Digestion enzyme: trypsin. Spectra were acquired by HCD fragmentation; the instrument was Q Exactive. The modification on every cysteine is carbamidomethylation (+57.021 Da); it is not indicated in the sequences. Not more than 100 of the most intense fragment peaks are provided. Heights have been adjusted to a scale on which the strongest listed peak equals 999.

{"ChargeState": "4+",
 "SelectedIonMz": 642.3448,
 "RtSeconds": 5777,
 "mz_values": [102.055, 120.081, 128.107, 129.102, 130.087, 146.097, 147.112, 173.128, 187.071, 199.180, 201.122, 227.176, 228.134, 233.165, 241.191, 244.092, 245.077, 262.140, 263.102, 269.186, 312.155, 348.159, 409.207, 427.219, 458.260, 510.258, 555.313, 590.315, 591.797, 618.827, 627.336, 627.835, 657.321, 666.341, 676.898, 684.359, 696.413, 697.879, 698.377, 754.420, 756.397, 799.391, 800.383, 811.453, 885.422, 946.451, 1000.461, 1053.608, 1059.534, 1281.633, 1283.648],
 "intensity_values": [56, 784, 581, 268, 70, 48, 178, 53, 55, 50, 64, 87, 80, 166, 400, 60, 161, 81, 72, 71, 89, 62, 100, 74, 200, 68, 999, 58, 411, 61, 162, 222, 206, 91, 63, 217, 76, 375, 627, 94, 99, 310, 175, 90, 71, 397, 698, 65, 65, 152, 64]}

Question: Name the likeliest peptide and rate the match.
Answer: KFHGILDQGEGVLIIFDEPPVDK
Est. probability: 0.99
Other possibilities: nothing close

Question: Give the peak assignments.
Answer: y1 = 147.112; y2 = 262.140; y4 = 458.260; y5 = 555.313; y6 = 684.359; y7 = 799.391; y8 = 946.451; y9 = 1059.534; b6 = 696.413; b7 = 811.453; b11²⁺ = 591.797; b13²⁺ = 697.879; b14²⁺ = 754.420; y1-H2O = 129.102; y1-NH3 = 130.087; y6-H2O = 666.341; internal-GE = 187.071; internal-IL-CO = 199.180; internal-IL = 227.176; internal-DQ = 244.092; internal-DE = 245.077; internal-FD = 263.102; internal-PVD = 312.155; internal-PPVD = 409.207; Imm-E = 102.055; Imm-F = 120.081; b13²⁺ 13C = 698.377

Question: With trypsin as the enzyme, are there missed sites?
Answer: 1 missed: after K1.

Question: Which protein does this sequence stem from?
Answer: 26S proteasome non-ATPase regulatory subunit 11 (PSMD11, O00231), residues 373 to 395.